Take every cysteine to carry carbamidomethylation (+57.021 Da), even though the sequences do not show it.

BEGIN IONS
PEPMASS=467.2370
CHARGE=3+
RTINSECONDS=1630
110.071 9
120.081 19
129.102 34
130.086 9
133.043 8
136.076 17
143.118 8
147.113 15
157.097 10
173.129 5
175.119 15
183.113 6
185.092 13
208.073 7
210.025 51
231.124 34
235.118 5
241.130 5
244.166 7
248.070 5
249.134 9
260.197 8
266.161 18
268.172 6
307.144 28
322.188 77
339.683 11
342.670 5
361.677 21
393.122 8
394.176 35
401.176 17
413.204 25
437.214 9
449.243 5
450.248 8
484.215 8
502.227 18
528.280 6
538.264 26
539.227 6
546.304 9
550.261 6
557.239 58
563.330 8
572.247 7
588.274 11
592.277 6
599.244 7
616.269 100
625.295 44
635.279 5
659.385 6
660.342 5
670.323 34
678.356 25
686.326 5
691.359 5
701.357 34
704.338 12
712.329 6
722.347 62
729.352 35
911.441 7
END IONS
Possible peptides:
#1 KHPSIDPSTDFR, 99%
Chemical formula: C61H94N18O20; Precursor error: -0.0 ppm; Intensity explained: 36%; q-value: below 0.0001; Stretches of unproven order: K1-H2, P3-S4
Ions assigned:
Imm-H	110.071
Imm-F	120.081
y1	175.119
b2-NH3	249.134
b2	266.161
y2	322.188
b6 2+	339.683
y6 2+	361.677
internal PSID	413.204
y3	437.214
b4	450.248
y4	538.264
b5-NH3	546.304
b5	563.330
y5	625.295
b6-H2O	660.342
b6	678.356
y6-H2O	704.338
y6	722.347
Likely also present: REDTNILYSCK/3 at m/z 466.89, with y1 147.113, y2 307.144, y3 394.176, b3 401.176, b4 502.227, y4 557.239, b5 616.269, y5 670.323, b6 729.352

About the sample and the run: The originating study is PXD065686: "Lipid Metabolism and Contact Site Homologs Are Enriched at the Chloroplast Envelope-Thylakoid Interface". Sampled organism(s): Lathyrus oleraceus. Recorded for this sample: material: chloroplast membrane fraction; extract: sucrose gradient membrane fraction, in-gel tryptic digest. Proteins were proteolysed with trypsin. Data were collected on Orbitrap Eclipse.